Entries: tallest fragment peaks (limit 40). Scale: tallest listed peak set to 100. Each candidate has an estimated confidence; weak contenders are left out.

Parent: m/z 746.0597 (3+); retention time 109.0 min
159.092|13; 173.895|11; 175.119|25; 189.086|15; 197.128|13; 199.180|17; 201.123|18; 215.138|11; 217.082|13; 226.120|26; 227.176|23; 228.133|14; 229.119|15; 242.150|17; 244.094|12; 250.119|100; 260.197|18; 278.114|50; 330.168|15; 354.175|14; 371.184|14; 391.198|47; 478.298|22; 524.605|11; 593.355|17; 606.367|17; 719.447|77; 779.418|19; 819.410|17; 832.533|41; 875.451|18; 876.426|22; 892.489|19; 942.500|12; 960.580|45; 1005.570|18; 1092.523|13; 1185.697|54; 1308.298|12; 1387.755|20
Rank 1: NYISEIQDSPQQLLQAFLK selected as M+1
How sure: fairly high
Calculated monoisotopic mass: 2234.1583 Da
Intensity explained: 71%
Bonds covered: 10 of 18
From protein: Cytoplasmic dynein 2 heavy chain 1 (DYNC2H1, Q8NCM8)
Residues: 405-423
Observed mass: 2235.157 Da (M+1 peak)
What each peak is: 189.086: internal SE-CO | 199.180: internal LL-CO | 201.123: internal IS | 217.082: internal SE | 226.120: internal PQ | 227.176: internal LL | 242.150: internal IQ | 244.094: internal QD | 250.119: a2 | 260.197: y2 | 278.114: b2 | 330.168: internal ISE | 354.175: internal PQQ | 391.198: b3 | 478.298: y4 | 593.355: y10²⁺ | 606.367: y5 | 719.447: y6 | 832.533: y7 | 960.580: y8 | 1185.697: y10 | 1387.755: y12

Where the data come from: The sample was prepared from Homo sapiens. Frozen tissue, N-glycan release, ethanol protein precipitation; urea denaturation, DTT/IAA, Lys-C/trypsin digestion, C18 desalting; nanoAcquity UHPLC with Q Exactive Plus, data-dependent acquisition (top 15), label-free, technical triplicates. The proteins underwent trypsin digestion. Dissociation method: HCD.